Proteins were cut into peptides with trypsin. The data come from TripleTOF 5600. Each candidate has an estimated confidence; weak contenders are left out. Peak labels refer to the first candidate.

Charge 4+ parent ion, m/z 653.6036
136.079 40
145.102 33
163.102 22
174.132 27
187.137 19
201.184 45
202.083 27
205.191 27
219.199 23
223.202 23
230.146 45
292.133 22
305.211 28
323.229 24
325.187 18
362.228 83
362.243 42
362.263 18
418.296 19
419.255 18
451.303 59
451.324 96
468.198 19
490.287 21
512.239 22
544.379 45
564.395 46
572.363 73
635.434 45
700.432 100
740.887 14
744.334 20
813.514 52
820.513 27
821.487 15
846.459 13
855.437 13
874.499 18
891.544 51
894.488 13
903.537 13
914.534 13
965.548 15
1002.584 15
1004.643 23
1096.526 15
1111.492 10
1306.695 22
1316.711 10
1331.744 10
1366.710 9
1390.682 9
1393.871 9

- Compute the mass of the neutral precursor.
  Taking the proton mass 1.00728 off the m/z and then multiplying by 4 gives 2610.385 Da.

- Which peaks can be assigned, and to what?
  451.32 is y1 +K[+304.2054] | 564.40 is y2 +I | 635.43 is y3 +A | 820.51 is y5 +GQ | 891.54 is y6 +A | 1004.64 is y7 +L | 362.23 is b1 +[+304.2054]-G | 572.36 is b3 +PI | 700.43 is b4 +Q | 813.51 is b5 +L | 1316.71 is b10 | 544.38 is a3 | 202.08 is int SN | 305.21 is whole tag

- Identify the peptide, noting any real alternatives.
  [+304.2054]-GPIQLTSNSNYQLAGQAIK[+304.2054] (0.99)

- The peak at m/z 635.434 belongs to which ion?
  The peak at m/z 635.434 is y3: the last 3 residues (AIK), charge 1+.

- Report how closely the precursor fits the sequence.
  The error is -28.2 ppm, given a calculated m/z of 653.6220.

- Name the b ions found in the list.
  b1, b3, b4, b5 and b10.

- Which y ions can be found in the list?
  y1, y2, y3, y5, y6 and y7.